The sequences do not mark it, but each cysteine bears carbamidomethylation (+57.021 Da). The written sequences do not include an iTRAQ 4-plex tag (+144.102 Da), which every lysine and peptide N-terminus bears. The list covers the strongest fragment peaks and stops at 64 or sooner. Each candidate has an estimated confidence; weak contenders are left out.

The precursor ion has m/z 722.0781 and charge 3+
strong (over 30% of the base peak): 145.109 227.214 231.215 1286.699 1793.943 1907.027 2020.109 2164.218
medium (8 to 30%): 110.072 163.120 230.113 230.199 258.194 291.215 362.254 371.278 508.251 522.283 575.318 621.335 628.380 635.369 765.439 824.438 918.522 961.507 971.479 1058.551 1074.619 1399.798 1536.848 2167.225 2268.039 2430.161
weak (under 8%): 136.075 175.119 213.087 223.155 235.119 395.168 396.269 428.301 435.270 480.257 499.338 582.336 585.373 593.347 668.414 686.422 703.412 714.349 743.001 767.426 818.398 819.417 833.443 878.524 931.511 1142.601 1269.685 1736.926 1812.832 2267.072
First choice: IIGAEHIPDRPSVICAK [0.99]
PTMs: only the fixed ones; Formula: C90[13C]6H162N26[15N]2O26S; Calculated mass: 2163.2078 Da; Backbone bonds with an ion: 13 of 16; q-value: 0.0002; Stretches of unproven order: P8-D9, P11-V13
Fragment annotation:
  291.22 y1
  362.25 y2
  522.28 y3
  635.37 y4
  918.52 y7
  1074.62 y8
  1286.70 y10
  1399.80 y11
  1536.85 y12
  833.44 y13²⁺
  1736.93 y14
  1793.94 y15
  1907.03 y16
  258.19 b1
  371.28 b2
  428.30 b3
  499.34 b4
  628.38 b5
  765.44 b6
  878.52 b7
  1269.69 y10-NH3
  824.44 y13-H2O²⁺
  230.20 a1
  2164.22 precursor
  213.09 internal PD
  395.17 internal GAEH
  110.07 immonium H
  145.11 whole tag
Apparently also in the isolation window: IIVDTYGGAAPHGGGAFSGK, charge 3, m/z 721.72; its peaks: y3 435.27, y4 582.34, b4 585.37, b5 686.42, y10 1058.55

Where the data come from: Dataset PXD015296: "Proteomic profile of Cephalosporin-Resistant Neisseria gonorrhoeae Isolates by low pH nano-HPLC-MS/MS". Sample from Neisseria gonorrhoeae. Proteolysis: trypsin. These spectra were measured on Q Exactive.